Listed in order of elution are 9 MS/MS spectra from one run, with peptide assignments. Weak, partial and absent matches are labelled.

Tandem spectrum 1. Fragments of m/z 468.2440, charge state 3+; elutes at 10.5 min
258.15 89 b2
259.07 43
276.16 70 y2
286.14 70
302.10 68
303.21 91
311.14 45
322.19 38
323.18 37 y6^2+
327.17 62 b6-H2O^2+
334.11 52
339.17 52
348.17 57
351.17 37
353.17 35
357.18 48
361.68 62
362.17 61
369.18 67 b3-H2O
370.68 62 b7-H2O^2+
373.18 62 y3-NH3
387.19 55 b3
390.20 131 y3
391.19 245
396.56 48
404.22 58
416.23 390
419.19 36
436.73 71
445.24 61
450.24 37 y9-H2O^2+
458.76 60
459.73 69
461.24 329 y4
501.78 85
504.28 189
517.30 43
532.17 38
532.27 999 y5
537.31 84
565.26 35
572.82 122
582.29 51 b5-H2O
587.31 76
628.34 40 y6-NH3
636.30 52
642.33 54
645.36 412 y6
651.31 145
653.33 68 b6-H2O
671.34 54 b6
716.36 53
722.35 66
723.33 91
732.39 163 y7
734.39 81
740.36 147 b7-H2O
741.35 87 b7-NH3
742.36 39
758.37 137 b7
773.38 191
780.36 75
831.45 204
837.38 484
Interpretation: EKEVNASIAANEK
Reliability: very strong, 99%
Calculated monoisotopic mass: 1401.7100 Da; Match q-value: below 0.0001
Apparently also in the isolation window: VGEM[Oxidation]ISER/2 at m/z 468.73, with b3 286.14, y3 391.19, y4 504.28, y5 651.31, y6 780.36, y7 837.38

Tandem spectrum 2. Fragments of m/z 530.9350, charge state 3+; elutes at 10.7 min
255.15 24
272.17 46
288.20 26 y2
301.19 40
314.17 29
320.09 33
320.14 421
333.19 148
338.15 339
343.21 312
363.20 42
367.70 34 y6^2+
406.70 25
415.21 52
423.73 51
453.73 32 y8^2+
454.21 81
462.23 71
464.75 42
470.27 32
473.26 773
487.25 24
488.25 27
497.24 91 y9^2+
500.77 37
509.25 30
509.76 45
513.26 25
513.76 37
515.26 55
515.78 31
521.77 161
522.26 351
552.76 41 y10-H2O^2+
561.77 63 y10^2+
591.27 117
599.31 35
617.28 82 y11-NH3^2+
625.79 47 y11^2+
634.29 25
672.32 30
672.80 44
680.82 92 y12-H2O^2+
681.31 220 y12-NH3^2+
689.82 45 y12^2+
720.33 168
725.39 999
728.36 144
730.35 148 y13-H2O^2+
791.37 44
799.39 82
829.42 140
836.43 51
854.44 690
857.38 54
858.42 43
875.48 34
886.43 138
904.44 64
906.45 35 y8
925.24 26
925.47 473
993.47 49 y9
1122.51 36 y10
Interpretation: LVQQESGDC[Carbamidomethyl]TGKLR
Reliability: strong, 90%
Calculated monoisotopic mass: 1589.7832 Da; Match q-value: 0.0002
Apparently also in the isolation window: ADEQRDAAVM[Oxidation]DAPGK/3 at m/z 530.58, with y3 301.19, y5 487.25, y6 634.29, b8 857.38

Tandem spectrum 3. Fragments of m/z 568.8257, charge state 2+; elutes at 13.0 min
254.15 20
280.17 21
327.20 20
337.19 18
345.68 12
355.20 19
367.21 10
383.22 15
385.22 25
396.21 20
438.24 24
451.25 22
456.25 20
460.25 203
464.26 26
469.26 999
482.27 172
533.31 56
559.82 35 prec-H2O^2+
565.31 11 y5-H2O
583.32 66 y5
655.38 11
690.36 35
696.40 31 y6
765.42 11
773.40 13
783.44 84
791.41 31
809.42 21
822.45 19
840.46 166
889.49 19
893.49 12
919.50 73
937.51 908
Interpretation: QLAQLPVDPR
Reliability: weak, 60%

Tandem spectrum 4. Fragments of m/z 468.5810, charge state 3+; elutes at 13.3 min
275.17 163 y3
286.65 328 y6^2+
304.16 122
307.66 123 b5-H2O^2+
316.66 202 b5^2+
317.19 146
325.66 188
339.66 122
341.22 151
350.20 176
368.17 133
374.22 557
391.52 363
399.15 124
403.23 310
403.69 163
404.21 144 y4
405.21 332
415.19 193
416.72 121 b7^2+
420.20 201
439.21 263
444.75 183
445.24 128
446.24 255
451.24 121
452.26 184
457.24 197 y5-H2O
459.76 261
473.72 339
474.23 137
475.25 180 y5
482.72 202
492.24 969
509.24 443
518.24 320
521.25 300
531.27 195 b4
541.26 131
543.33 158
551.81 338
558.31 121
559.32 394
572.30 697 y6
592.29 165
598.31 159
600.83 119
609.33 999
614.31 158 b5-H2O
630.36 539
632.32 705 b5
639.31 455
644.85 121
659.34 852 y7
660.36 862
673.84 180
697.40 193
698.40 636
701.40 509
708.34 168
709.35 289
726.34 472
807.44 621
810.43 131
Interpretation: M[Oxidation]RLNTLSPAEGAK
Reliability: very strong, 99%
Calculated monoisotopic mass: 1402.7238 Da; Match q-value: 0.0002
Apparently also in the isolation window: SKQTLHDKPISFSTER/4 at m/z 469.25, with y2 304.16, y3 405.21, b4 445.24, y4 492.24, y5 639.31, y6 726.34

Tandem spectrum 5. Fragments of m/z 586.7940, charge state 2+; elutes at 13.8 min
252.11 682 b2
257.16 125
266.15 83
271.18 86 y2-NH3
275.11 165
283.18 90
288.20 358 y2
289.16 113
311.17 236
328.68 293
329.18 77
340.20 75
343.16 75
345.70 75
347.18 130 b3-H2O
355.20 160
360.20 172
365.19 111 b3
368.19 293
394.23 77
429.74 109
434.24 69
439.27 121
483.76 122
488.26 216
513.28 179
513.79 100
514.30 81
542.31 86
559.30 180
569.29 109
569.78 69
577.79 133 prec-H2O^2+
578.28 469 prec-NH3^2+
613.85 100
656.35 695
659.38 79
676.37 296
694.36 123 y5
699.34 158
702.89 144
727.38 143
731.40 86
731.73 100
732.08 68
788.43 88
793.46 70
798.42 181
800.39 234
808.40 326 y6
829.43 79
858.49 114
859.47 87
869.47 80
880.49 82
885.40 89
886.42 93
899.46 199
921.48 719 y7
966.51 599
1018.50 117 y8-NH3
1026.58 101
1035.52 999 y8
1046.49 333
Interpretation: HNLNNYELR
Reliability: very strong, 99%
Calculated monoisotopic mass: 1171.5734 Da; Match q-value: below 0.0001

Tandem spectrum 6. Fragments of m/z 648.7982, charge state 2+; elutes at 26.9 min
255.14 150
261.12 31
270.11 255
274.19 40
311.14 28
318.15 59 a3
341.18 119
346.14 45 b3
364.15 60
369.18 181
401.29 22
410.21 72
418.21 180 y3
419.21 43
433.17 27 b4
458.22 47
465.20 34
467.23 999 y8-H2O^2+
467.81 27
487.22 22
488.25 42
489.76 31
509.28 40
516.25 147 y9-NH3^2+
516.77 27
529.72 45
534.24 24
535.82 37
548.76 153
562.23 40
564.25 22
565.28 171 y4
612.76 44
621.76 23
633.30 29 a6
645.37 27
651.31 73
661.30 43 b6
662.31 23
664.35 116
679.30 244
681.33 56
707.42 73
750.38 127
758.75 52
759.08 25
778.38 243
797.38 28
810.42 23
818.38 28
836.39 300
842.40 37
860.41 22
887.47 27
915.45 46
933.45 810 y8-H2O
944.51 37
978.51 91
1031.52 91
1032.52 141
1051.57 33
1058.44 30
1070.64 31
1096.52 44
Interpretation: M[Oxidation]TPSDLAFDQR
Reliability: strong, 95%
Calculated monoisotopic mass: 1295.5816 Da; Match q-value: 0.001

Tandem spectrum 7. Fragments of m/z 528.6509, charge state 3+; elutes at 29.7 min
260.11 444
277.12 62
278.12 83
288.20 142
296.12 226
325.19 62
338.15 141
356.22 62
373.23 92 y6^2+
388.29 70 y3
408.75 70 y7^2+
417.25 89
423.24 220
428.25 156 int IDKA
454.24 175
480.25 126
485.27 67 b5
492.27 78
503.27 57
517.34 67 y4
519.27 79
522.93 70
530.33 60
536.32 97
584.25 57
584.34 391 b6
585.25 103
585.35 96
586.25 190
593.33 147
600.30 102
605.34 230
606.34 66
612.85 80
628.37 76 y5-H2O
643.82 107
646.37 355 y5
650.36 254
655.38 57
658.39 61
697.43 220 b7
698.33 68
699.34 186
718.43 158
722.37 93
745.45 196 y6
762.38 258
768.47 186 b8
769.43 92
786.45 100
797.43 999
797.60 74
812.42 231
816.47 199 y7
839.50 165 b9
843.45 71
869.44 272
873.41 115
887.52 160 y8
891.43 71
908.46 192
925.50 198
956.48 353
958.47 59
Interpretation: GIDKAVIAAVEELKK
Reliability: very strong, 99%
Calculated monoisotopic mass: 1582.9294 Da; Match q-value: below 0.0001
Apparently also in the isolation window: MQFNITFR/2 at m/z 528.77, with b2 260.11, y3 423.24, y4 536.32, y5 650.36, y6 797.43

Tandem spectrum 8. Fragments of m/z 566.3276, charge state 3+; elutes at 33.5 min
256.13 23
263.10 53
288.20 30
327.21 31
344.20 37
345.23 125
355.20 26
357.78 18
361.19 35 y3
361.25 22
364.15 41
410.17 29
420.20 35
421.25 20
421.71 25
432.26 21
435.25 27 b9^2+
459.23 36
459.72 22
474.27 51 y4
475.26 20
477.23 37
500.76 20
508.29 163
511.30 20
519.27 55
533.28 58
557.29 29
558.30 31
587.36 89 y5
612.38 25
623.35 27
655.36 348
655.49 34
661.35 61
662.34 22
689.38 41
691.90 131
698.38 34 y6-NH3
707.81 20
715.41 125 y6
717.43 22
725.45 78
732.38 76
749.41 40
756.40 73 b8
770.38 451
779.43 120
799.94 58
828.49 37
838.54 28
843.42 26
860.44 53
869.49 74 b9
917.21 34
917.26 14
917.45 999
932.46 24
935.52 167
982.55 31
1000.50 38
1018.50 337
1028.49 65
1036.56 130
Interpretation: LKGNTGANLLQLLEGR
Reliability: strong, 90%
Calculated monoisotopic mass: 1695.9632 Da; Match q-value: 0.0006
Apparently also in the isolation window: LTFDFYGIR/2 at m/z 566.29, with y2 288.20, y3 345.23, b4 477.23, y4 508.29, y5 655.36, y6 770.38, y7 917.45, y8 1018.50

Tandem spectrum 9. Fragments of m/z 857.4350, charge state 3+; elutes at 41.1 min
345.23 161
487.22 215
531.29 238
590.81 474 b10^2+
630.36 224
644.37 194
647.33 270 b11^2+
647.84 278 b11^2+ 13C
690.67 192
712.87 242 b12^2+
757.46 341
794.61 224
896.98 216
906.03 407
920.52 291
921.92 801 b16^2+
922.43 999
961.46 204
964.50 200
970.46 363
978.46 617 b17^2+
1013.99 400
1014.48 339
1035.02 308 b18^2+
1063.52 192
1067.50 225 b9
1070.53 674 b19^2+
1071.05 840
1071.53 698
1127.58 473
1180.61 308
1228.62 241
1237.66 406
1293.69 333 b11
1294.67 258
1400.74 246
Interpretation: SEKIDHEEVLIMSESDILAIVEA
Reliability: strong, 90%
Calculated monoisotopic mass: 2569.2833 Da; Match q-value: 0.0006

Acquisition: The protease here was trypsin. Fragmentation: HCD; instrument: Orbitrap Exploris 480.